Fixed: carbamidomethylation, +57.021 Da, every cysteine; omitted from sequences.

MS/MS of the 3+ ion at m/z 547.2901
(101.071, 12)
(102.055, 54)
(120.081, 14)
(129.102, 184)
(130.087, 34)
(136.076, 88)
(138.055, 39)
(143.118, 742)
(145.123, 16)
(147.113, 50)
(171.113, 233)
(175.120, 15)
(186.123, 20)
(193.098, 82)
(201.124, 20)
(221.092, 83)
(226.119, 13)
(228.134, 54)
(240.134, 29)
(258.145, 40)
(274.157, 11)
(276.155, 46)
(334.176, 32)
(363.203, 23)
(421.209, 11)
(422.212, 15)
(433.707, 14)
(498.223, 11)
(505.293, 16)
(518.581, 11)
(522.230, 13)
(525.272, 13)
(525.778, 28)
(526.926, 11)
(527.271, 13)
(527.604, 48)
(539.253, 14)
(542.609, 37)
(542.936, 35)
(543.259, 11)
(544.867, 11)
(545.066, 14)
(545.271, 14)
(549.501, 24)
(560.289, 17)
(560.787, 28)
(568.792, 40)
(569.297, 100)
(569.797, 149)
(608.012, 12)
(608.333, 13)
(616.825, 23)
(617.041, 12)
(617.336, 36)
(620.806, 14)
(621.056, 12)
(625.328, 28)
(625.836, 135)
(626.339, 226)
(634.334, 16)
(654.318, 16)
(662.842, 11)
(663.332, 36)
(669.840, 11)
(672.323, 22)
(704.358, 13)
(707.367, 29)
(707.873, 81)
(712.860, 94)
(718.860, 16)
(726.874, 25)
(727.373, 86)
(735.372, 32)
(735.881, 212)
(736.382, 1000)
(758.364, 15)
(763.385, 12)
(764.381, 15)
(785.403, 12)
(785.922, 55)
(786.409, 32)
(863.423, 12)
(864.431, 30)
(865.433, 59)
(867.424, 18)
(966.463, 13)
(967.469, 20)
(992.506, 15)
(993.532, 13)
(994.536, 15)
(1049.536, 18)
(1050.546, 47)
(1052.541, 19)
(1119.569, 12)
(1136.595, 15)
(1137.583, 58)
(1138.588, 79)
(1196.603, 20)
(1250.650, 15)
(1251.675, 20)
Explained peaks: 102.055 [imm. E], 129.102 [y1-H2O], 130.087 [y1-NH3], 136.076 [imm. Y], 143.118 [a2], 147.113 [y1], 171.113 [b2], 228.134 [b3], 258.145 [y2-H2O], 276.155 [y2], 334.176 [GYL internal], 421.209 [GYLS internal], 505.293 [y4], 525.272 [y9^2+], 560.289 [y10-NH3^2+], 568.792 [y10^2+], 616.825 [y11-NH3^2+], 625.328 [y11^2+], 634.334 [y5], 726.874 [y13-NH3^2+], 735.372 [y13^2+], 763.385 [y6], 864.431 [y7], 992.506 [y8], 1049.536 [y9], 1119.569 [y10-NH3], 1136.595 [y10]
Best hit: AVGYLSGKTEETKEK
Match probability: 99%
PTMs: none
Calculated monoisotopic mass: 1638.8465 Da
Precursor mass error: +1.2 ppm
Matched intensity: 34%
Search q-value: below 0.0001
Observed mass: 1638.848 Da
Stretches of unproven order: A1-V2, T12-K13

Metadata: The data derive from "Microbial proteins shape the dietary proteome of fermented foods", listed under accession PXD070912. Sample conditions: material: tempeh; extract: SDS lysate, S-Trap tryptic peptides. The proteins were cleaved with trypsin. Instrument = Orbitrap Exploris 480; fragmentation = HCD.